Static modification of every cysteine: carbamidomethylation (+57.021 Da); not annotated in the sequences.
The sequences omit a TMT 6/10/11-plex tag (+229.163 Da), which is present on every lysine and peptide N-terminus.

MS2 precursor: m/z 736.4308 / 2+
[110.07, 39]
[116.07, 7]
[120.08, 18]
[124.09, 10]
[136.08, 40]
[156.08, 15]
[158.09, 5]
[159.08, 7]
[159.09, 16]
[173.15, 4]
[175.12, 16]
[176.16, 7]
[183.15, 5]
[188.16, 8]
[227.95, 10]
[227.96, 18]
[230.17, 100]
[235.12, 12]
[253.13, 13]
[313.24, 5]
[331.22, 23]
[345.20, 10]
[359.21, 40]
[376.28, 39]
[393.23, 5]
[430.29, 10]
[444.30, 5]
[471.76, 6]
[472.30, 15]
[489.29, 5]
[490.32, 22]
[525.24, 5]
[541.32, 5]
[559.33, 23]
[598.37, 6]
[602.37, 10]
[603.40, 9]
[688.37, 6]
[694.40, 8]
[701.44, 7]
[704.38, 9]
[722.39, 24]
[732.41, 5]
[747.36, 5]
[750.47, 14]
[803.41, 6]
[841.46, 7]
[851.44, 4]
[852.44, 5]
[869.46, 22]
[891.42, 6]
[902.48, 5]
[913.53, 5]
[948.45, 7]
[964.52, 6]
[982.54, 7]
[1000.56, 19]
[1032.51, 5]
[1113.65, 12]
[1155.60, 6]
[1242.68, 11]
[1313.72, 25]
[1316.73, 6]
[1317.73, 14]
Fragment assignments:
* 376.28 = y1
* 490.32 = y2
* 603.40 = y3
* 750.47 = y4
* 913.53 = y5
* 1000.56 = y6
* 1113.65 = y7
* 359.21 = b1
* 472.30 = b2
* 559.33 = b3
* 722.39 = b4
* 869.46 = b5
* 982.54 = b6
* 541.32 = b3-H2O
* 704.38 = b4-H2O
* 331.22 = a1
* 444.30 = a2
* 694.40 = a4
* 841.46 = a5
* 120.08 = F immonium
* 136.08 = Y immonium
* 230.17 = cleaved tag
Interpretation: ELSYFLNK, probability 0.99
Modifications: only the fixed ones; Calculated mass: 1470.8488 Da; Intensity explained: 55%; Backbone bonds with an ion: 7 of 7; Observed mass: 1470.847 Da

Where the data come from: This sample is of Drosophila melanogaster origin. Conditions of this sample: material: embryos; time: 18-24 h after egg laying; extract: anti-HA immunoprecipitation; mixed conditions: BRWD3-HA IP and Oregon-R control IP, 3 replicates each. Proteolysis was carried out with trypsin. Acquisition: HCD on Orbitrap Fusion.